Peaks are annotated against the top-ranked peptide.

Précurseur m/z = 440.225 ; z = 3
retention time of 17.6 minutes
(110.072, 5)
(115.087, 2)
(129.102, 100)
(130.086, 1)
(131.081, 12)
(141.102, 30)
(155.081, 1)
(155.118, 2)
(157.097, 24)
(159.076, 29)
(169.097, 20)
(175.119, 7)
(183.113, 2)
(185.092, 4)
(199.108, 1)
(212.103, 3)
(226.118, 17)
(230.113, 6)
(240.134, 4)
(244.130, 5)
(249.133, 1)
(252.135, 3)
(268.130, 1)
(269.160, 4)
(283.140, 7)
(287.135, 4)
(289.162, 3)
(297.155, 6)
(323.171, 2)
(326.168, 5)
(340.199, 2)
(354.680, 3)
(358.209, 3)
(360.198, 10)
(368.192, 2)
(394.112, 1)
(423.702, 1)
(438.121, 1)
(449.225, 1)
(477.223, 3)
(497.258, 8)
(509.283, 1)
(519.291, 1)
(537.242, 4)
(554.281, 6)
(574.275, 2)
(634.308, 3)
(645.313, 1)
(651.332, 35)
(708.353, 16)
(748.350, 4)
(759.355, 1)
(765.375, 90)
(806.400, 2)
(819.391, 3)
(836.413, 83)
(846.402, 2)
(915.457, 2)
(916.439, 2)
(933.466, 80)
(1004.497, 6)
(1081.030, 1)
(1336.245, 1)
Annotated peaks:
mz,ion
175.119,y1
289.162,y2
360.198,y3
497.258,y4
249.133,y4^2
554.281,y5
651.332,y6
326.168,y6^2
708.353,y7
354.680,y7^2
836.413,y9
933.466,y10
1004.497,y11
157.097,b2
244.130,b3
634.308,y6-17
748.350,y8-17
819.391,y9-17
916.439,y10-17
226.118,b3-18
297.155,b4-18
368.192,b5-18
129.102,a2
131.081,int. SA-28
141.102,int. AP-28
155.081,int. GP
159.076,int. SA
169.097,int. AP
212.103,int. GGP
230.113,int. SAA
240.134,int. AAP
283.140,int. PAGG
477.223,int. PGHAN
110.072,H immonium
Peptide: GVSAAPAGGPGHANR, 0.99
Modified residues: none | Elemental formula: C54H87N21O18 | Theoretical neutral mass: 1317.6538 Da | Explained intensity: 79% | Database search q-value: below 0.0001 | Neutral mass: 1317.653 Da | Order taken from the database: G1-V2, A7-G8

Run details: The sample was taken from Schistosoma mansoni. The sample: material: esophageal fragment; time: adult, 45 days after mouse infection. Digested with trypsin.